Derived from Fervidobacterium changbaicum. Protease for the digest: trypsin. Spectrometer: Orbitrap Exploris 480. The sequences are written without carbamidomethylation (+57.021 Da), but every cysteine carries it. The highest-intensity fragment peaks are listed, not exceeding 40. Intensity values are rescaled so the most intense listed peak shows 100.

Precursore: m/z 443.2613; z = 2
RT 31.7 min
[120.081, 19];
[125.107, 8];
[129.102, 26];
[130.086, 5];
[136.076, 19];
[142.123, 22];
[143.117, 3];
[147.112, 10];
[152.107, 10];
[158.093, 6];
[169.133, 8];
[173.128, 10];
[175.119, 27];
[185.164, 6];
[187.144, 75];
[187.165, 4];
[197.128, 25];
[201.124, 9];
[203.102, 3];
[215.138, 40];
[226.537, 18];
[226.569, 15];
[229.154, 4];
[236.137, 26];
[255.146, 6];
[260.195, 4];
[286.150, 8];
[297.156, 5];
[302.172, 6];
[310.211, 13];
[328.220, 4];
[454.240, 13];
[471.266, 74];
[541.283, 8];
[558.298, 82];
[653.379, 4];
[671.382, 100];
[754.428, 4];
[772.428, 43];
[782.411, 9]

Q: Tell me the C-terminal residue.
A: Arginine, written R.

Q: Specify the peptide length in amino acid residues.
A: Peptide length = 8 residues.

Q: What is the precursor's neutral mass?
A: In daltons, 884.508, from (m/z − 1.00728) × 2.

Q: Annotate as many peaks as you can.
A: y1-17 158.093, y1 175.119, a2 187.144, b2-18 197.128, b2 215.138, b3-18 310.211, b3 328.220, y5 558.298, y6 671.382, y7 772.428

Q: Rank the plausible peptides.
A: ITLPQTGR
Probability correct: 95%

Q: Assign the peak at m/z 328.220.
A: The ion b3 gives the peak at m/z 328.220; it corresponds to the first 3 residues (ITL), charge 1+.